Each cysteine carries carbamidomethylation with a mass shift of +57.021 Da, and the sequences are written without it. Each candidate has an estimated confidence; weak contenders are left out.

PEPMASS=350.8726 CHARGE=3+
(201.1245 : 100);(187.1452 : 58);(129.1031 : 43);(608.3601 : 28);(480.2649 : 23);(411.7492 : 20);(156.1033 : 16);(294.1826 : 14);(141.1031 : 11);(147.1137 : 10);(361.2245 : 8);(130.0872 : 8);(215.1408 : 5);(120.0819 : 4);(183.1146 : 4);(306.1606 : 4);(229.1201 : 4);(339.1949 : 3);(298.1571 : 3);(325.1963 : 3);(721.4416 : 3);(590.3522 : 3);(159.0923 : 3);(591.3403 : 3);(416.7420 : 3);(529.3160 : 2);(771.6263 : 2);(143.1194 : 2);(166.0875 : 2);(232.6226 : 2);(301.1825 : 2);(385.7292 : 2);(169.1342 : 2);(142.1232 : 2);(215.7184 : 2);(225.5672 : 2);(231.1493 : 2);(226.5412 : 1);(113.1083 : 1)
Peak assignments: 147.1137 [y1] | 294.1826 [y2] | 480.2649 [y3] | 608.3601 [y4] | 721.4416 [y5] | 361.2245 [y5²⁺] | 411.7492 [y6²⁺] | 229.1201 [b2] | 129.1031 [y1-H2O] | 130.0872 [y1-NH3] | 590.3522 [y4-H2O] | 591.3403 [y4-NH3] | 201.1245 [a2] | 187.1452 [internal IT-CO] | 215.1408 [internal IT] | 529.3160 [internal TLKW] | 120.0819 [immonium F] | 159.0923 [immonium W]
Top candidate: DITLKWFK
Confidence: firm
Close rivals: none in contention
Modifications: none | Cleavages seen: 6 of 7 | Order not fixed by the main ion series: D1-I2

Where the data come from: The sample was obtained from Homo sapiens. The protease here was trypsin. The peptide ions were fragmented by HCD.